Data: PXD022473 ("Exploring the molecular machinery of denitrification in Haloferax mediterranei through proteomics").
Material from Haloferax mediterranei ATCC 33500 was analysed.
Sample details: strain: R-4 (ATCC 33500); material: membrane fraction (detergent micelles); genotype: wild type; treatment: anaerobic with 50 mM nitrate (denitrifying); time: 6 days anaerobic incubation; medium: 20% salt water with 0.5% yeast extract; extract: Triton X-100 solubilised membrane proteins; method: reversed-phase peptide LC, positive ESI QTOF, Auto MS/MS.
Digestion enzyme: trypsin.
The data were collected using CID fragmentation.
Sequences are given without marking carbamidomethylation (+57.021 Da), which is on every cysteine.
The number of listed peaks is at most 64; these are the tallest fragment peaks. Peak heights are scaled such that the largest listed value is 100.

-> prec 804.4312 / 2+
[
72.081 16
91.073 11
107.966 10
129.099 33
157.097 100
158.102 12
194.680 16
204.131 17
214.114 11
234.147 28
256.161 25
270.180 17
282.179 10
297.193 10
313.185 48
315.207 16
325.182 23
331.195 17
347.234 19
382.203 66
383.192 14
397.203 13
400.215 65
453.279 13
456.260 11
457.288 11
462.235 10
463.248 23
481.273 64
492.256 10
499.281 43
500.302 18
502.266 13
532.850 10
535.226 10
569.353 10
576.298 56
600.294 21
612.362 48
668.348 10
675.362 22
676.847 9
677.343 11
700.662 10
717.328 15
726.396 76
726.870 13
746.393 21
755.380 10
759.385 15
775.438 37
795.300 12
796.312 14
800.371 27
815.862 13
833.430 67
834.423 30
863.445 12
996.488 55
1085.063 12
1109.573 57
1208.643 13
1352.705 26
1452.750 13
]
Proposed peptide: (+43.01)-LVGSVLYSAVNDLSK
Confidence in the match: 90%
Alternative assignments: -
Modified residues: carbamylation on the N-terminus
Formula: C71H118N18O24
Calculated monoisotopic mass: 1606.8566 Da
Explained intensity: 66%
Bond coverage: 12 of 14
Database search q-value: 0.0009
Precursor neutral mass: 1606.848 Da
Order not fixed by the main ion series: N11-D12, S14-K15
Ion assignments:
* 72.081 = immonium V
* 129.099 = a(1)
* 157.097 = b(1)
* 158.102 = b(1) isotope
* 234.147 = y(2)
* 256.161 = b(2)
* 313.185 = b(3)
* 347.234 = y(3)
* 382.203 = b(4)-H2O
* 400.215 = b(4)
* 481.273 = b(5)-H2O
* 499.281 = b(5)
* 576.298 = y(5)
* 612.362 = b(6)
* 668.348 = y(13)-NH3++
* 675.362 = y(6)
* 676.847 = y(13)++
* 677.343 = y(13)++ isotope
* 726.396 = y(14)++
* 746.393 = y(7)
* 775.438 = b(7)
* 833.430 = y(8)
* 996.488 = y(9)
* 1109.573 = y(10)
* 1208.643 = y(11)
* 1352.705 = y(13)